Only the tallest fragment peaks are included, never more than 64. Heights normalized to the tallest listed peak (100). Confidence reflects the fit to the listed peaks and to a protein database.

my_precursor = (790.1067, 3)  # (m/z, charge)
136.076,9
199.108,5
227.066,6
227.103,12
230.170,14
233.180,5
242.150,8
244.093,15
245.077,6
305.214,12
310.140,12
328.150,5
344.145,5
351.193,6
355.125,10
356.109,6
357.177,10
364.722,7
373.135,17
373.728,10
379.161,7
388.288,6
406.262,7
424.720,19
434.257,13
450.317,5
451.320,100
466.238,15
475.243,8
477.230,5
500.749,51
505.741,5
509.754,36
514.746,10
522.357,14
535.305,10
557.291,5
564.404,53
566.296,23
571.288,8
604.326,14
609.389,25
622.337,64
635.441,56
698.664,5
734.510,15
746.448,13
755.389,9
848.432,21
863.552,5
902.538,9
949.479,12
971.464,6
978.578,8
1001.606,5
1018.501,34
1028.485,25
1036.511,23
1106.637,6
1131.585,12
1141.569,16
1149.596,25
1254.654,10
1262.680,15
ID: [+304.2071]-ETSPETSLIQDEVALK[+304.2071] [99%]
PTMs: a TMTpro tag on the N-terminus and a TMTpro tag on K16 | Calculated mass: 2367.3030 Da | Share of listed intensity explained: 61% | Bonds covered: 14 of 15 | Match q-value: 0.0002 | Protein: Microtubule-associated protein 2 (Map2, P15146) | Position in protein: 1160-1175 | Measured neutral mass: 2367.298 Da
Annotation: 199.11 [internal-PE-CO]; 227.07 [internal-DE-H2O]; 227.10 [internal-PE]; 242.15 [internal-IQ]; 244.09 [internal-QD]; 245.08 [internal-DE]; 305.21 [whole tag]; 310.14 [internal-PET-H2O]; 328.15 [internal-PET]; 344.15 [internal-DEV]; 355.13 [internal-QDE-H2O]; 357.18 [internal-IQD]; 373.14 [internal-QDE]; 406.26 [a(1)]; 434.26 [b(1)]; 451.32 [y(1)]; 535.31 [b(2)]; 564.40 [y(2)]; 604.33 [b(3)-H2O]; 622.34 [b(3)]; 635.44 [y(3)]; 734.51 [y(4)]; 848.43 [b(5)]; 863.55 [y(5)]; 949.48 [b(6)]; 978.58 [y(6)]; 1018.50 [b(7)-H2O]; 1036.51 [b(7)]; 1106.64 [y(7)]; 1131.59 [b(8)-H2O]; 1149.60 [b(8)]; 1262.68 [b(9)]

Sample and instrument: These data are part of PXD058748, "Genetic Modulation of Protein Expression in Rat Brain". The sample under study is from Rattus norvegicus. Brain proteomes of two parental rat strains and 29 HXB/BXH recombinant inbred strains were profiled by TMT-based proteomics to map genetic regulation of protein expression. Runs are fractions of pooled TMT-labelled samples, so individual strains are mixed within each run. The sample: material: whole brain. Proteins were proteolysed with trypsin. Instrument used: Orbitrap Fusion. Fragmentation used: HCD.